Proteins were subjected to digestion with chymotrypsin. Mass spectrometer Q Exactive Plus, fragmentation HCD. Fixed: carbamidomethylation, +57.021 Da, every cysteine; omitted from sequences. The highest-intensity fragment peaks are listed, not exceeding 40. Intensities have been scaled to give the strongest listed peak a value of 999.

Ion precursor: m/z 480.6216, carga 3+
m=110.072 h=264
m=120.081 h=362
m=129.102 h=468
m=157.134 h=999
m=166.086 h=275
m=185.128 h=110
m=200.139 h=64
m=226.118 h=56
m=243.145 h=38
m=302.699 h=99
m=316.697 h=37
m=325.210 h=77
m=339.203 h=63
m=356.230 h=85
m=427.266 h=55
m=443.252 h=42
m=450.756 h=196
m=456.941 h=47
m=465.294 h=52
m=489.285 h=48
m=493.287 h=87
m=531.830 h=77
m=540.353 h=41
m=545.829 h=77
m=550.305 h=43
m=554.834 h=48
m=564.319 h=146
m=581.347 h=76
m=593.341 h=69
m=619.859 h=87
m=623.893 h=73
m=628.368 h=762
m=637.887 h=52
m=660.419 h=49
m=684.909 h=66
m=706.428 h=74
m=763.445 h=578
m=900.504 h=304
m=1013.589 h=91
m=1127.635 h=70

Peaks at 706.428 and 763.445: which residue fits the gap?
The observed gap, 57.017, agrees with the residue mass of glycine (G), 57.021.

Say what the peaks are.
110.072  immonium H
120.081  immonium F
157.134  a2
166.086  y1
185.128  b2
243.145  internal KN
356.230  internal IKN
427.266  b4
450.756  y8^2
456.941  y12^3
493.287  internal KNIH
540.353  b5
564.319  y10^2
581.347  b11^2
593.341  y5
619.859  y11-NH3^2
628.368  y11^2
637.887  b12^2
684.909  y12^2
706.428  y6
763.445  y7
900.504  y8
1013.589  y9
1127.635  y10

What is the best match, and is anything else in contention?
AIKNIHGIRTGLF
How sure: 0.99
Next best: n/a